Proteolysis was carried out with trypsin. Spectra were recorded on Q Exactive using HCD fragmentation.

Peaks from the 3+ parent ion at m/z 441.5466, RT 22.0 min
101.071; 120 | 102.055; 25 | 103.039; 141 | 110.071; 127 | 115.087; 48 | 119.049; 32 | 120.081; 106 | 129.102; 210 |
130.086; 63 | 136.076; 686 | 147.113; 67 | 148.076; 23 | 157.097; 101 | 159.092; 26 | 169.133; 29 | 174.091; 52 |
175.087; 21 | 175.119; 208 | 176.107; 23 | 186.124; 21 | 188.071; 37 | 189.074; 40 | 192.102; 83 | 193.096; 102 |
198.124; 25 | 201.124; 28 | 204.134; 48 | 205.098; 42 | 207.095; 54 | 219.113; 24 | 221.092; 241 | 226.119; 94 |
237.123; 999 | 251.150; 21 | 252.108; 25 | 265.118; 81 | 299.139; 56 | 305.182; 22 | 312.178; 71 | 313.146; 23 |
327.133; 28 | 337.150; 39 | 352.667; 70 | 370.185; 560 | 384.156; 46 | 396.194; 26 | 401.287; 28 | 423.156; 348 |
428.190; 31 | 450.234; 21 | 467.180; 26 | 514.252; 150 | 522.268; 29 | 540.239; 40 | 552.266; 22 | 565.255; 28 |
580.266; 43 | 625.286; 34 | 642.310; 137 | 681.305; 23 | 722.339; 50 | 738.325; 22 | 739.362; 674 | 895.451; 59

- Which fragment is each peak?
  175.119: y1
312.178: y2
514.252: y3
642.310: y4
739.362: y5
370.185: y5^2
895.451: y7
265.118: b2
625.286: y4-NH3
313.146: y4-NH3^2
722.339: y5-NH3
237.123: a2
129.102: int(GV-CO)
157.097: int(GV)
193.096: int(YG-CO)
198.124: int(PQ-CO)
221.092: int(YG)
226.119: int(PQ)
299.139: int(YY-CO)
327.133: int(YY)
384.156: int(YYG)
428.190: int(PQW[Oxidation])
565.255: int(PQW[Oxidation]H)
101.071: Q immonium
110.071: H immonium
136.076: Y immonium
159.092: W immonium

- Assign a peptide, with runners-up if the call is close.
  TYYGVPQW[Oxidation]HR
Estimated confidence: 0.90
Not ruled out: -

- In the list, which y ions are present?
  y1, y2, y3, y4, y5 and y7.

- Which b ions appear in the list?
  b2.

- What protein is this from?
  Larval serum protein 2 (Lsp2, Q24388), residues 301 to 310.